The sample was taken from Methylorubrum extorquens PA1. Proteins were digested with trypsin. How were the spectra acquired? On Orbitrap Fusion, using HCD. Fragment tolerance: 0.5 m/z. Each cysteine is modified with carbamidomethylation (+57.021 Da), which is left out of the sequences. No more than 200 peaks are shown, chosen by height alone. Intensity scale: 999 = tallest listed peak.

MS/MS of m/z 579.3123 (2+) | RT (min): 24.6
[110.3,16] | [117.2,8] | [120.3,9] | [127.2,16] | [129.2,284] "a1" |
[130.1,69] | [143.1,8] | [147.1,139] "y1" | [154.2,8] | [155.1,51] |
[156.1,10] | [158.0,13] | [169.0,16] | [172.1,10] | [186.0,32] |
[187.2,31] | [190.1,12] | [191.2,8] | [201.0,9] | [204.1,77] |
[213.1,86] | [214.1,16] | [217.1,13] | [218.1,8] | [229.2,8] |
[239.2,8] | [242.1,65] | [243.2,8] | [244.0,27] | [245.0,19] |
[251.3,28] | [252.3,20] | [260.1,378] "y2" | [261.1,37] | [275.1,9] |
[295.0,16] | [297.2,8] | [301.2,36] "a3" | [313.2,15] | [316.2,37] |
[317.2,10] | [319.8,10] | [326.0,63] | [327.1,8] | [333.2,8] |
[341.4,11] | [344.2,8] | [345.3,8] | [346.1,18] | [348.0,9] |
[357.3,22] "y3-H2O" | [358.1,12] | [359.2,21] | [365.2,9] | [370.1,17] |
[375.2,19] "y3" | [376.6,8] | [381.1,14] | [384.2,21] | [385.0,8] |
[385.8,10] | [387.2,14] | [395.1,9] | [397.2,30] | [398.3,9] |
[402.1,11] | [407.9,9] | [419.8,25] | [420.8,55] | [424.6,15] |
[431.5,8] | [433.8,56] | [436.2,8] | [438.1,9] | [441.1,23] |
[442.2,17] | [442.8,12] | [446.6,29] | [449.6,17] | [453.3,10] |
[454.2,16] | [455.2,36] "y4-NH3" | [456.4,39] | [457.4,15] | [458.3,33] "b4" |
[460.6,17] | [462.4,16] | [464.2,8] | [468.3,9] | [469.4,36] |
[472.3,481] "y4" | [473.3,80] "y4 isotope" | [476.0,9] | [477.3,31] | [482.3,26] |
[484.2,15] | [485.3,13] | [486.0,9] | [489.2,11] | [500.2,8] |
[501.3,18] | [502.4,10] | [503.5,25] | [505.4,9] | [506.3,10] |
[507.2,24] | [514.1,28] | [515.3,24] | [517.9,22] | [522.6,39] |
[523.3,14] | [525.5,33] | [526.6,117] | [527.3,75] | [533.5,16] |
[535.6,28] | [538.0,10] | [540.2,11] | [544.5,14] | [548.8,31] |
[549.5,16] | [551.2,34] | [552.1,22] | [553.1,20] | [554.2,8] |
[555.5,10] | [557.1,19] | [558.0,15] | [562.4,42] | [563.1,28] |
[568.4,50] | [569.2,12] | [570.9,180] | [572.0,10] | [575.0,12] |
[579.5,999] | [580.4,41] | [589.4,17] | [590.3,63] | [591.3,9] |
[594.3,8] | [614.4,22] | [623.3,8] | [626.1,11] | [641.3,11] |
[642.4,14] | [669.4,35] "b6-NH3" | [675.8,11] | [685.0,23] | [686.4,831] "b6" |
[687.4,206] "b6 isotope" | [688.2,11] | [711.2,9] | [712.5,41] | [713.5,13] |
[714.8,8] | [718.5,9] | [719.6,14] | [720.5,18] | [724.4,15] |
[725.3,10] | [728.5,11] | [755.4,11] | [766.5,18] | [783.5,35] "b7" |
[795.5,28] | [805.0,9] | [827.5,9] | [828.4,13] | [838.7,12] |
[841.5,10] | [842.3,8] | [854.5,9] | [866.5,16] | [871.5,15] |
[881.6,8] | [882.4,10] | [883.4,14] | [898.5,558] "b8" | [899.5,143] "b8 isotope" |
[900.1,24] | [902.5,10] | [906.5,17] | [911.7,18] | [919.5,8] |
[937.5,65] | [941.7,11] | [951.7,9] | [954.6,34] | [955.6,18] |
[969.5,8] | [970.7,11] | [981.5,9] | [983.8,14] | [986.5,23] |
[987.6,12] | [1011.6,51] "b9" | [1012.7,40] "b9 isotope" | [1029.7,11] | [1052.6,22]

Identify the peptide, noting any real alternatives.
1. RATELDPDIK | 99%

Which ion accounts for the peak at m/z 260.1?
m/z 260.1 is due to y2, that is, the last 2 residues (IK), charge 1+.

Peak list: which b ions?
b4, b6, b7, b8 and b9.